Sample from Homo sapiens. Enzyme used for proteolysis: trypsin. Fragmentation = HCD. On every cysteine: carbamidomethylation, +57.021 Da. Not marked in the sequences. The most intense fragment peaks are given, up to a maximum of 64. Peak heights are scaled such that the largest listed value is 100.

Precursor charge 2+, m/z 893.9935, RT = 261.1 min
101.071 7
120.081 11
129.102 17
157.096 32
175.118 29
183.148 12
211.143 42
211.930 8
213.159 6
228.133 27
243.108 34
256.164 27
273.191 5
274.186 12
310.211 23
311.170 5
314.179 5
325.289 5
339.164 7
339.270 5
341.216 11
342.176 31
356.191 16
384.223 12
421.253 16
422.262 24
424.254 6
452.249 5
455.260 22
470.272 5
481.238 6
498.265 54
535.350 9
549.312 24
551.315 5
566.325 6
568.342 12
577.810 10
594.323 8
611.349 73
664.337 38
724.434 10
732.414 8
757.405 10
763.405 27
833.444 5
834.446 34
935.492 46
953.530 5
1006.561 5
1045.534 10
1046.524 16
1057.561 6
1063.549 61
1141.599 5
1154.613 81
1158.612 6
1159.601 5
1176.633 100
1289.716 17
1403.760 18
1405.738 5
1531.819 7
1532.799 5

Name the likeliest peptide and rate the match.
[Carbamyl]-LVQNIIQTAVDQFVR (confidence 99%)

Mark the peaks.
101.071 = imm(Q); 120.081 = imm(F); 129.102 = a1; 157.096 = b1; 175.118 = y1; 228.133 = int VQ; 243.108 = int QN; 256.164 = b2; 274.186 = y2; 341.216 = int NII; 342.176 = int VQN; 356.191 = int QNI; 384.223 = b3; 421.253 = y3; 455.260 = int VQNI; 470.272 = a4; 481.238 = b4-NH3; 498.265 = b4; 549.312 = y4; 594.323 = b5-NH3; 611.349 = b5; 664.337 = y5; 724.434 = b6; 757.405 = y13-H2O^2; 763.405 = y6; 834.446 = y7; 935.492 = y8; 953.530 = b8; 1006.561 = b9-H2O; 1045.534 = y9-H2O; 1046.524 = y9-NH3; 1063.549 = y9; 1158.612 = y10-H2O; 1159.601 = y10-NH3; 1176.633 = y10; 1289.716 = y11; 1403.760 = y12; 1531.819 = y13

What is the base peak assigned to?
m/z 1176.633 is y10: the last 10 residues (IQTAVDQFVR), charge 1+.

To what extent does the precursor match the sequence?
A theoretical m/z of 893.9941 puts the error at -0.7 ppm.

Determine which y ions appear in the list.
y1, y2, y3, y4, y5, y6, y7, y8, y9, y10, y11, y12 and y13.